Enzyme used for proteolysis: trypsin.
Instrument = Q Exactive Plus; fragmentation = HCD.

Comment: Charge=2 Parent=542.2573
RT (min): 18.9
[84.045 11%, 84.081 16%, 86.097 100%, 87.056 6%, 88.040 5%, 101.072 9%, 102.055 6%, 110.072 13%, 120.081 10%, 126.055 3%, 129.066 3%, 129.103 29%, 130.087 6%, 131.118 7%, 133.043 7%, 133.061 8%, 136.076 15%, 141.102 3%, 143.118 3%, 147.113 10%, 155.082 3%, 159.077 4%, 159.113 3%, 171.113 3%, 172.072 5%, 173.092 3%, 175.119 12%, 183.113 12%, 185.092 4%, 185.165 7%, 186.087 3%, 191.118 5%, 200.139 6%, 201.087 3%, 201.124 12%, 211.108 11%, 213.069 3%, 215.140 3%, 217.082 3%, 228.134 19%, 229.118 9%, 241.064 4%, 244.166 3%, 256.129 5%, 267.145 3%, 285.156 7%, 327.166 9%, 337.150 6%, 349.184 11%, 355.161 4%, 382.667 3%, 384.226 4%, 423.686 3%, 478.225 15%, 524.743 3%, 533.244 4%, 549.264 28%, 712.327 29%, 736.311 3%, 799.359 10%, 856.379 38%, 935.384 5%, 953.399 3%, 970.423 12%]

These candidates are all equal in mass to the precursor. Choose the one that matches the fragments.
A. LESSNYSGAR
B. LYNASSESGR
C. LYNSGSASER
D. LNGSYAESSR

The answer is D. Matched fragment ions of the b and y series: 2 for A, 3 for B, 4 for C and 10 for D.

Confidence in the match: 0.99
Peaks accounted for:
* 84.045 = Imm-E-H2O
* 86.097 = Imm-L/I
* 87.056 = Imm-N
* 102.055 = Imm-E
* 136.076 = Imm-Y
* 172.072 = internal NG
* 173.092 = internal AE-CO
* 175.119 = y1
* 200.139 = a2
* 201.087 = internal AE
* 211.108 = b2-NH3
* 217.082 = internal ES
* 228.134 = b2
* 267.145 = b3-H2O
* 285.156 = b3
* 349.184 = y3
* 355.161 = b4-NH3
* 478.225 = y4
* 549.264 = y5
* 712.327 = y6
* 799.359 = y7
* 856.379 = y8
* 953.399 = y9-NH3
* 970.423 = y9